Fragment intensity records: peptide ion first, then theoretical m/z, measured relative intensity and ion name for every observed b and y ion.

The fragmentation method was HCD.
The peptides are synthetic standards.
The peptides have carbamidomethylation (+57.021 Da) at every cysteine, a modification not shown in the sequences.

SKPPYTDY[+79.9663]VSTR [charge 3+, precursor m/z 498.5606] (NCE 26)
639.7737;999 <y10++>
216.1343;190 <b2>
363.1987;140 <y3>
820.3237;90 <y6>
462.2671;80 <y4>
705.2968;80 <y5>
461.1893;70 <y7++>
591.2474;70 <y9++>
921.3713;50 <y7>
573.3031;40 <b5>
410.6655;30 <y6++>
1032.4073;30 <b8>
175.1190;20 <y1>
276.1666;20 <y2>
703.8212;20 <y11++>
789.3777;20 <b7>
231.6372;10 <y4++>
410.2398;10 <b4>
516.7073;10 <b8++>
674.3508;10 <b6>
1084.4347;10 <y8>
1181.4874;10 <y9>

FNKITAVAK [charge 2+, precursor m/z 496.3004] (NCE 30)
602.3872;999 <y6>
218.1499;370 <y2>
489.3031;320 <y5>
147.1128;260 <y1>
390.2136;170 <b3>
844.5251;160 <y8>
422.7662;150 <y8++>
675.3824;130 <b6>
774.4509;120 <b7>
388.2554;110 <y4>
503.2976;110 <b4>
317.2183;90 <y3>
365.7447;30 <y7++>
604.3453;30 <b5>
730.4822;10 <y7>

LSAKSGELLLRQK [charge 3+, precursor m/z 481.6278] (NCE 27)
665.3961;999 <y12++>
621.8801;589 <y11++>
544.3566;370 <y4>
522.3140;250 <y9++>
586.3615;230 <y10++>
673.3515;210 <b7>
786.4356;190 <b8>
657.4406;180 <y5>
385.7660;140 <y6++>
201.1234;120 <b2>
329.2239;100 <y5++>
431.2725;100 <y3>
648.8853;70 <b12++>
478.7980;50 <y8++>
1043.6207;50 <y9>
147.1128;40 <y1>
272.6819;40 <y4++>
584.8561;40 <b11++>
770.5247;40 <y6>
899.5197;40 <b9>
393.7214;30 <b8++>
337.1794;20 <b7++>
956.5887;20 <y8>
275.1714;10 <y2>
400.2554;10 <b4>
450.2635;10 <b9++>
487.2875;10 <b5>

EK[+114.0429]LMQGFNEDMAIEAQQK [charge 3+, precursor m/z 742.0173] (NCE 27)
716.3937;999 <y6>
603.3097;989 <y5>
787.4308;929 <y7>
474.2671;569 <y4>
1033.4983;400 <y9>
918.4713;380 <y8>
653.7902;240 <b10++>
948.4608;200 <b7>
801.3923;190 <b6>
275.1714;160 <y2>
744.3709;160 <b5>
147.1128;150 <y1>
372.1878;150 <b2>
1162.5409;140 <y10>
1306.5732;140 <b10>
403.2299;110 <y3>
485.2718;100 <b3>
1276.5837;100 <y11>
243.1396;70 <b3++>
616.3123;70 <b4>
358.7005;60 <y6++>
596.2768;60 <b9++>

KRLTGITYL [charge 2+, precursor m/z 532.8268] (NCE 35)
295.1652;999 <y2>
770.4883;973 <b7>
669.4406;819 <b6>
132.1019;384 <y1>
933.5516;333 <b8>
556.3566;307 <b5>
467.2794;269 <b8++>
385.7478;205 <b7++>
335.2239;90 <b6++>
499.3351;90 <b4>
285.2033;64 <b2>
396.2129;51 <y3>
398.2874;38 <b3>
936.5513;26 <y8>

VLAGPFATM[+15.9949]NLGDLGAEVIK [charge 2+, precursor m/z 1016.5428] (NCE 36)
901.4989;999 <y9>
729.4505;819 <y7>
213.1598;779 <b2>
616.3665;739 <y6>
260.1969;649 <y2>
147.1128;579 <y1>
1128.6259;450 <y11>
488.3079;370 <y4>
359.2653;360 <y3>
1014.5830;340 <y10>
559.3450;230 <y5>
1376.7090;220 <y13>
844.4775;210 <y8>
341.2183;120 <b4>
1275.6613;120 <y12>
1447.7461;120 <y14>
284.1969;100 <b3>
846.4373;80 <y16++>
585.3395;60 <b6>
1303.6351;60 <b13>
1594.8146;40 <y15>
1131.5867;30 <b11>

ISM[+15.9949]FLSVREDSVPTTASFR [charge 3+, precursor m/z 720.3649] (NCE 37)
779.4046;999 <y7>
906.4680;450 <y16++>
682.3519;300 <y6>
776.3917;300 <y14++>
581.3042;290 <y5>
175.1190;270 <y1>
832.9338;260 <y15++>
965.5051;210 <y9>
201.1234;140 <b2>
480.2565;120 <y4>
1209.5746;90 <y11>
390.2060;80 <y7++>
683.3415;80 <y12++>
409.2194;70 <y3>
878.4730;70 <y8>
732.8757;60 <y13++>
1080.5320;60 <y10>
322.1874;50 <y2>
1194.5823;50 <b10>
348.1588;30 <b3>
1281.6144;30 <b11>
495.2272;20 <b4>